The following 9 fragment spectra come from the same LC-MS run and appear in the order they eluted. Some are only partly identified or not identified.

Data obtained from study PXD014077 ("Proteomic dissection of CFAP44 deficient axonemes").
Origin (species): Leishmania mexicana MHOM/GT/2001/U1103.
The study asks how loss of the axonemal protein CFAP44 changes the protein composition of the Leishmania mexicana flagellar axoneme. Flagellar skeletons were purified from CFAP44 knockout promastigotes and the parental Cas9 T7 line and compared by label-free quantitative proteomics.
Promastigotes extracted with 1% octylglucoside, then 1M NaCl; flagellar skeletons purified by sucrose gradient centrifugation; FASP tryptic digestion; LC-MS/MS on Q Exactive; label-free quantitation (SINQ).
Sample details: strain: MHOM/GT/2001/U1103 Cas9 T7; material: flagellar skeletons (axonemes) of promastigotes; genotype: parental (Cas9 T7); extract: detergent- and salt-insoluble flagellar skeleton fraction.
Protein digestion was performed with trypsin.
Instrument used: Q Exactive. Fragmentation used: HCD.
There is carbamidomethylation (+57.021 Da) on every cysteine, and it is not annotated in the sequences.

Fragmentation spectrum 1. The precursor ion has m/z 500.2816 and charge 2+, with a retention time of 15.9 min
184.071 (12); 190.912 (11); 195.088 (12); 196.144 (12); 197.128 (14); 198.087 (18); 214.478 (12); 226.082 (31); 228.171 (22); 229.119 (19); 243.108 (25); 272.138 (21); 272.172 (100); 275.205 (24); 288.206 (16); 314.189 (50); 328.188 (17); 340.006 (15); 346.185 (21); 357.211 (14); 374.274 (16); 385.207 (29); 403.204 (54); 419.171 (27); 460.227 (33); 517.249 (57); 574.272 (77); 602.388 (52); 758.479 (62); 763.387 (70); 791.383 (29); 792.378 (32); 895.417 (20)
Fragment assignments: no assignments
Sequence: no confident match
Observed mass: 998.549 Da

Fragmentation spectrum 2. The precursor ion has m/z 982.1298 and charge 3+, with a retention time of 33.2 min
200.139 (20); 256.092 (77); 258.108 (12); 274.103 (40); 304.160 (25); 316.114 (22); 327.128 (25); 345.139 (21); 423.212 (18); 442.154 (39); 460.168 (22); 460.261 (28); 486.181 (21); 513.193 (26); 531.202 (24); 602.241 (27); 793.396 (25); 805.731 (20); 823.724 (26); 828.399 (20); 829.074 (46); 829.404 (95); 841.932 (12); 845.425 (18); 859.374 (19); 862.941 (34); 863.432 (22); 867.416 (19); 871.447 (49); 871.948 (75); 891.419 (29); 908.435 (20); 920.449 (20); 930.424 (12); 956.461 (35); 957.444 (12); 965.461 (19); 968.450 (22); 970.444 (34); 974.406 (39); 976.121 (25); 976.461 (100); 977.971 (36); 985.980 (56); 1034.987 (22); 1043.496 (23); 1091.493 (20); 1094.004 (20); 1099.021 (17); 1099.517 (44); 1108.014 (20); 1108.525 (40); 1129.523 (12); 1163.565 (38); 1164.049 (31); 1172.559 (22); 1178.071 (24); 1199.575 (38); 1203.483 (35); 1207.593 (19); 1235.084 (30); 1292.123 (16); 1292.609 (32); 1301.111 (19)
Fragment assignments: no assignments
Sequence: unidentified
Observed mass: 2943.368 Da

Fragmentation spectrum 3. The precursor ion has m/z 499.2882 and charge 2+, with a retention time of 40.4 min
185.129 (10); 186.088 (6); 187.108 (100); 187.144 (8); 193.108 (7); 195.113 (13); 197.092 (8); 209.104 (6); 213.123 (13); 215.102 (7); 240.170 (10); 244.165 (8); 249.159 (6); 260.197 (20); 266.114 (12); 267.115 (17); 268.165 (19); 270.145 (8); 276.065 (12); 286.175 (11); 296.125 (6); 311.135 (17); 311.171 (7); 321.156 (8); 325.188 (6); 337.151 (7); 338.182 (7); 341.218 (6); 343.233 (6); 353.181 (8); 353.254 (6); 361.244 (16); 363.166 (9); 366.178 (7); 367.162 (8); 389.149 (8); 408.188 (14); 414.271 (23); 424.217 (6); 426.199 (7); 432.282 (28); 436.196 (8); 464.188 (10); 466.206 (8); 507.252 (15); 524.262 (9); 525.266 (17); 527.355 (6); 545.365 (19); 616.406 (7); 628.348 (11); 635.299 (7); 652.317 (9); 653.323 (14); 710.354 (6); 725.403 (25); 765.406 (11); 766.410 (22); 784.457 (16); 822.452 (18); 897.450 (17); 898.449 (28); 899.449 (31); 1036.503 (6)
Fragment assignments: 260.20 [y2], 311.14 [b4], 616.41 [y6]
Sequence: [-17.0265]-QAAGATAALLK
How sure: about even
Observed mass: 996.562 Da

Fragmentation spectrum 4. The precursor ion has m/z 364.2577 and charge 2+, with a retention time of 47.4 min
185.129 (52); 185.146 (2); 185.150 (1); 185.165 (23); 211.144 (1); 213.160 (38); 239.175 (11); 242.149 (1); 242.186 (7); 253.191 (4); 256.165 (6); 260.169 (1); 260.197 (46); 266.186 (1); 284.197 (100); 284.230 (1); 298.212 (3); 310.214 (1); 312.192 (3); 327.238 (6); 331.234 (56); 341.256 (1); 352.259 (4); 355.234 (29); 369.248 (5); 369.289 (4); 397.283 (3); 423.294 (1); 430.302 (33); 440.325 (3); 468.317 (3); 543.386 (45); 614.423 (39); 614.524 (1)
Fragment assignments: 185.13 [b2], 185.17 [int LV-28], 213.16 [int LV], 242.19 [y2-18], 260.20 [y2], 284.20 [int ALV], 298.21 [b3], 331.23 [y3], 355.23 [int ALVA], 369.29 [a4], 397.28 [b4], 430.30 [y4], 440.33 [a5], 468.32 [b5], 543.39 [y5], 614.42 [y6]
Sequence: LALVALK
How sure: highly likely
Formula: C35H66N8O8 | Share of listed intensity explained: 90% | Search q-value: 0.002 | Species: Leishmania mexicana | Observed mass: 726.501 Da

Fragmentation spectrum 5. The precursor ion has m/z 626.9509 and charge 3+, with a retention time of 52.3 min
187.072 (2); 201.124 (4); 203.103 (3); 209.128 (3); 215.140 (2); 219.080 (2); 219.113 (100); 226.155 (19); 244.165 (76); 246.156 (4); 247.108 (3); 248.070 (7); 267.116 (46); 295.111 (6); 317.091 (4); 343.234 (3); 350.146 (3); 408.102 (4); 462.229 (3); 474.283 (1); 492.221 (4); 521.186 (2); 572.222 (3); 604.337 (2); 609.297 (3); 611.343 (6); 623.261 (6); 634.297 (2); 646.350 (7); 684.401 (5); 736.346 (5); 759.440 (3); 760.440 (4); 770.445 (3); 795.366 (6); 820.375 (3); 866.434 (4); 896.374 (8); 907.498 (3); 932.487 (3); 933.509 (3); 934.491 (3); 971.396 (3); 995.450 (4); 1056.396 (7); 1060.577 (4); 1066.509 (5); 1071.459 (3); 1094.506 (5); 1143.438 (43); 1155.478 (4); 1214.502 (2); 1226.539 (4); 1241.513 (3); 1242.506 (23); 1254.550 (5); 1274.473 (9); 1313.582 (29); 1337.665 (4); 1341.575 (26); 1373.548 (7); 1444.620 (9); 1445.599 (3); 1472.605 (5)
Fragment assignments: 226.16 [y2-18], 244.17 [y2], 267.12 [a2], 295.11 [b2], 343.23 [y3], 408.10 [int SCC], 492.22 [int YRGD], 521.19 [int SCCL], 770.45 [y7], 933.51 [y8], 1337.67 [y11]
Sequence: YMSCCLMYRGDVVPK
How sure: highly likely
Formula: C80H127N21O23S4 | Share of listed intensity explained: 29% | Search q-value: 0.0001 | Observed mass: 1877.831 Da

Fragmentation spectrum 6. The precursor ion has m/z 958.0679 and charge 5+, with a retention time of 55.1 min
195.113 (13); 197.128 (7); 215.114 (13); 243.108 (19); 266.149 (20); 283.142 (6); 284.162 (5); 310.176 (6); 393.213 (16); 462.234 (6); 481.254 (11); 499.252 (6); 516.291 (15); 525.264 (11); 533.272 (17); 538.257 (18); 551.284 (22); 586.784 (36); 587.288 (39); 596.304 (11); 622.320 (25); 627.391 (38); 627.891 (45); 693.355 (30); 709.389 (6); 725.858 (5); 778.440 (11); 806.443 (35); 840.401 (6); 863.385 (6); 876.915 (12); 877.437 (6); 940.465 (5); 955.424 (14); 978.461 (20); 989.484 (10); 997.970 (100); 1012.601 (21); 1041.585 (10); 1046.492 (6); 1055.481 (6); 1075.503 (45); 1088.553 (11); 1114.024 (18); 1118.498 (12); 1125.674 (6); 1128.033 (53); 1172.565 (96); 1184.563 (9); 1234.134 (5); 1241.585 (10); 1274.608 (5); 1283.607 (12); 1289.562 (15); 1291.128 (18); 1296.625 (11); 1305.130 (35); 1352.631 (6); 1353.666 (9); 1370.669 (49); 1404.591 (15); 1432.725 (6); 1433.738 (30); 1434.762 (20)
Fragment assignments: no assignments
Sequence: unassigned
Observed mass: 4785.303 Da

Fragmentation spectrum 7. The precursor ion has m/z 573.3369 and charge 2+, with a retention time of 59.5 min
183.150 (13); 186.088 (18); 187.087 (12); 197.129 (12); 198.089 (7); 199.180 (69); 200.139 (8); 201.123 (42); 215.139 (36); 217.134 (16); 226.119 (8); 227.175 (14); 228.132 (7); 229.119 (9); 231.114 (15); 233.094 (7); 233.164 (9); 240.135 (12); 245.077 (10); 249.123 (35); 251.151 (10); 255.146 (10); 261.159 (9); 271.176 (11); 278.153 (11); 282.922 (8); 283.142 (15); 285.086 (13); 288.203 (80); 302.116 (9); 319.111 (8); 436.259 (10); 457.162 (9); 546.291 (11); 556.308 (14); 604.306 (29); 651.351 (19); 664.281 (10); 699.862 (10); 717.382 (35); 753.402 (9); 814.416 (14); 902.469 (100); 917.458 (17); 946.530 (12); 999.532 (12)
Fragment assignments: no assignments
Sequence: none found
Observed mass: 1144.659 Da

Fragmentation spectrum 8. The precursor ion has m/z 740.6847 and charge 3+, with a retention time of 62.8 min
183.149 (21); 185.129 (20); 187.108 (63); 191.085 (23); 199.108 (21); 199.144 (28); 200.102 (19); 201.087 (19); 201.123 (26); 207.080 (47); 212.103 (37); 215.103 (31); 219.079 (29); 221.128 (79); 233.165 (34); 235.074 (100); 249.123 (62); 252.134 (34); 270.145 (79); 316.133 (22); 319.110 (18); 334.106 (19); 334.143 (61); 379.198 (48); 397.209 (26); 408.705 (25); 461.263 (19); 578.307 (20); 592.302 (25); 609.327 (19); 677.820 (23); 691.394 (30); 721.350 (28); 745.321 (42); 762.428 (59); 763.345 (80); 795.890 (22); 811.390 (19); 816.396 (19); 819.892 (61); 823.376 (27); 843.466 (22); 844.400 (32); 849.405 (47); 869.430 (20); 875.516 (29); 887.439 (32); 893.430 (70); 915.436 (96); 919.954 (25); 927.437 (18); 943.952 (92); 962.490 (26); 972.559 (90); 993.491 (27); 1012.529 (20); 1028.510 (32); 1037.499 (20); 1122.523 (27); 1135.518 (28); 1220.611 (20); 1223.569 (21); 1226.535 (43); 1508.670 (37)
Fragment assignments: 207.08 [a2], 235.07 [b2], 270.15 [b3-64], 316.13 [b3-18], 334.14 [b3], 461.26 [y3-17], 592.30 [y4-17], 609.33 [y4], 677.82 [y10^2], 721.35 [y5-17], 763.35 [y12^2], 811.39 [y13-17^2], 819.89 [y13^2], 849.41 [y6-17], 893.43 [y14^2], 943.95 [y15^2], 962.49 [y7-17], 993.49 [y16^2], 1122.52 [y8-17], 1223.57 [y9-17], 1508.67 [y12-17]
Sequence: M[+15.9949]SVTFIGNNTCIQEMFRR
How sure: highly likely
Formula: C93H150N28O29S3 | Share of listed intensity explained: 39% | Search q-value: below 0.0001 | Observed mass: 2219.032 Da

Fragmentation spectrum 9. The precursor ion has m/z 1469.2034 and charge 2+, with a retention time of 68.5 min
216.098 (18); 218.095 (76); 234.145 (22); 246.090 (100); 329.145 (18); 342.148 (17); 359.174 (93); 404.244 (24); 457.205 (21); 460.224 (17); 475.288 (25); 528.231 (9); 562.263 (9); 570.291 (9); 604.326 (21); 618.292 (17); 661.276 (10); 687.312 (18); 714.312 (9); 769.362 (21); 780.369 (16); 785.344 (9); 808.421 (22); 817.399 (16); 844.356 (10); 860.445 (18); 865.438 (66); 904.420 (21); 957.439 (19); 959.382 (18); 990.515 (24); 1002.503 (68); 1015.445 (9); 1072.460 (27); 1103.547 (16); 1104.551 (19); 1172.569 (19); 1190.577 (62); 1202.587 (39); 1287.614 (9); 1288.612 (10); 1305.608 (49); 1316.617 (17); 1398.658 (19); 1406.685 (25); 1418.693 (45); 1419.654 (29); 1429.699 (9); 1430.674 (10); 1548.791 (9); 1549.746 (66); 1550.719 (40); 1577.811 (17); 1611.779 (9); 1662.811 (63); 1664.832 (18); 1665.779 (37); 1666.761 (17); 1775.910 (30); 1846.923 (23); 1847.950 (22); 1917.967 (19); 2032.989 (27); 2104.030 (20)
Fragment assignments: no assignments
Sequence: unknown
Observed mass: 2936.392 Da